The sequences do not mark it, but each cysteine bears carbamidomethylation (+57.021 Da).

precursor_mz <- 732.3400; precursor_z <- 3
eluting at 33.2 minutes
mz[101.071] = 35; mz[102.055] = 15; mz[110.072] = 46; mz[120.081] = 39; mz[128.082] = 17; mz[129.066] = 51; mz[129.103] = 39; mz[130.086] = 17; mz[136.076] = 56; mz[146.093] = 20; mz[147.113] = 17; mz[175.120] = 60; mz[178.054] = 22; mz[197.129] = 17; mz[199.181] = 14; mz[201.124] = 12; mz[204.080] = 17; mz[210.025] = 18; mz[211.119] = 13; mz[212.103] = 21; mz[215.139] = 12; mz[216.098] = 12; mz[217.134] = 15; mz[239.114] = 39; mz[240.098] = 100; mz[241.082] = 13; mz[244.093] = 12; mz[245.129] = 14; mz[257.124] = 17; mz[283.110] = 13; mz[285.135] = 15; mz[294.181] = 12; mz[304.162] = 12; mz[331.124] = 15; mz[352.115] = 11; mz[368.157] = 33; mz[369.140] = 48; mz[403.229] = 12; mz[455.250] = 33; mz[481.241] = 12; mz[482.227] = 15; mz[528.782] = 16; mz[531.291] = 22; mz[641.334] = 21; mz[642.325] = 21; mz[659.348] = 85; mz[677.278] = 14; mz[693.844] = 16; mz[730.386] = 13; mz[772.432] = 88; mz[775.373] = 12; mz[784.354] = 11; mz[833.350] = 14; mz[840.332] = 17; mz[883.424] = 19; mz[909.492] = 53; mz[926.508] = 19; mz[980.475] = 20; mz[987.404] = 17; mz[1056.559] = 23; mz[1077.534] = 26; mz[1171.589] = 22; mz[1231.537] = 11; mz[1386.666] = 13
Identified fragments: 101.071 -> a1 | 102.055 -> E immonium | 110.072 -> H immonium | 120.081 -> F immonium | 136.076 -> Y immonium | 175.120 -> y1 | 216.098 -> internal SQ | 239.114 -> b2-H2O | 240.098 -> b2-NH3 | 244.093 -> internal QD | 257.124 -> b2 | 285.135 -> internal FH | 304.162 -> y2 | 331.124 -> internal SQD | 368.157 -> b3-H2O | 369.140 -> b3-NH3 | 403.229 -> y3 | 455.250 -> y7²⁺ | 481.241 -> b4-H2O | 482.227 -> b4-NH3 | 528.782 -> y8²⁺ | 531.291 -> y4 | 641.334 -> y5-H2O | 642.325 -> y5-NH3 | 659.348 -> y5 | 693.844 -> y11²⁺ | 772.432 -> y6 | 775.373 -> y12²⁺ | 909.492 -> y7 | 1056.559 -> y8 | 1171.589 -> y9 | 1386.666 -> y11
First choice: QQEIM(+15.99)YSQDFHIQQVER
Est. probability: 0.90
Mods: oxidation on M5; Molecular formula: C94H143N27O32S; Theoretical neutral mass: 2194.0113 Da; Precursor error: -6.0 ppm; Cleavages seen: 12 of 16; From protein: Coiled-coil domain-containing protein 39 (CCDC39, Q9UFE4); Precursor neutral mass: 2193.998 Da; Stretches of unproven order: E3-M5, S7-Q8

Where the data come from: The sample derives from Homo sapiens. Experimental condition: material: ejaculated spermatozoa. The proteins underwent trypsin digestion. Fragmentation used: HCD.